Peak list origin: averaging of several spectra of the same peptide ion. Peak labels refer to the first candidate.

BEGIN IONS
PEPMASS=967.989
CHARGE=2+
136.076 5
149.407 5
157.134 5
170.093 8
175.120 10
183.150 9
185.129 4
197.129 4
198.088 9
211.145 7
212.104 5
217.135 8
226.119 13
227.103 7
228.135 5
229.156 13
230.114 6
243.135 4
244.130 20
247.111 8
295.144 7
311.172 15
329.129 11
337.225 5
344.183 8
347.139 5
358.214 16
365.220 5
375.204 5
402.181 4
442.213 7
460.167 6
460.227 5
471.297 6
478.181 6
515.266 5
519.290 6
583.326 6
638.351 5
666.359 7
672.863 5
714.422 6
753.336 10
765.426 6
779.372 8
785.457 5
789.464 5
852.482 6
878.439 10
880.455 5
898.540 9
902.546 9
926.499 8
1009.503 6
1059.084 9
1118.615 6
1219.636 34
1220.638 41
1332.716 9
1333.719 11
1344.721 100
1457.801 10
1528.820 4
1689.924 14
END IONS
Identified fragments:
| m/z | ion |
|---|---|
| 175.120 | y(1) |
| 789.464 | y(6) |
| 902.546 | y(7) |
| 1118.615 | y(9) |
| 1344.721 | y(11) |
| 672.863 | y(11) 2+ |
| 1457.801 | y(12) |
| 478.181 | b(5) |
| 460.167 | b(5)-H2O |
Proposed sequence: GMMSALPETDIWTLTLR (90%)
Theoretical neutral mass: 1933.9642 Da | Explained intensity: 25% | Bond coverage: 6 of 16 | Residues the ladder does not order: G1-A5, P7-E8, T9-D10, W12-L16

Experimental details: The origin of the sample is Escherichia coli. The peptide ions were fragmented by HCD.